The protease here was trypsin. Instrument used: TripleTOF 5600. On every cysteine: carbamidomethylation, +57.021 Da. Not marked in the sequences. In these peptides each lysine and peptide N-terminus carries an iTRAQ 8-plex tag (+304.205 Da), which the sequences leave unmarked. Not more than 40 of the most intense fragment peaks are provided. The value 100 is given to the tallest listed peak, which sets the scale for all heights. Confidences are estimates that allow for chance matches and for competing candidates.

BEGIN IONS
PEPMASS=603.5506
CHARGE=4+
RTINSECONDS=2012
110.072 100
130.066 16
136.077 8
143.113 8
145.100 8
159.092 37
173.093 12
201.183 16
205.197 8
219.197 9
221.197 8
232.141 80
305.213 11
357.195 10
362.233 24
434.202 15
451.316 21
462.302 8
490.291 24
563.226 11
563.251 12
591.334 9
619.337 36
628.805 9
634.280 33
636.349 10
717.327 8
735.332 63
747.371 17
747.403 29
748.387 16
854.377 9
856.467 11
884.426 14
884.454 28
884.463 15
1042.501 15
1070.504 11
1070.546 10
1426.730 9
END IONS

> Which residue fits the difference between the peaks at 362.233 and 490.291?
A gap of 128.058 fits glutamine (Q), residue mass 128.059.

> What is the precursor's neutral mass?
That works out to 2410.173 Da: (m/z − 1.00728) × 4.

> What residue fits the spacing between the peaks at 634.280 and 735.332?
The gap comes to 101.052. The residue that fits is threonine (T), residue mass 101.048.

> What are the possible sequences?
- GQEQHWWIGLHTAESDGR (99%)

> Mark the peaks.
imm H: 110.072
y2: 232.141
y7: 735.332
imm W: 159.092
b3: 619.337
y6: 634.280
b4: 747.403
b5: 884.454
b1: 362.233
b2: 490.291
y4: 434.202
y10: 1042.501
internal TA: 173.093
y5: 563.251
a5: 856.467
cleaved tag: 305.213
internal WIG: 357.195
b6: 1070.546
a3: 591.334
b7++: 628.805
b9: 1426.730
y8-H2O: 854.377
a2: 462.302
y7-H2O: 717.327

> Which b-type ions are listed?
b1, b2, b3, b4, b5, b6, b7 and b9.

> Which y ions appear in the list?
y2, y4, y5, y6, y7 and y10.

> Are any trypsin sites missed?
There are none.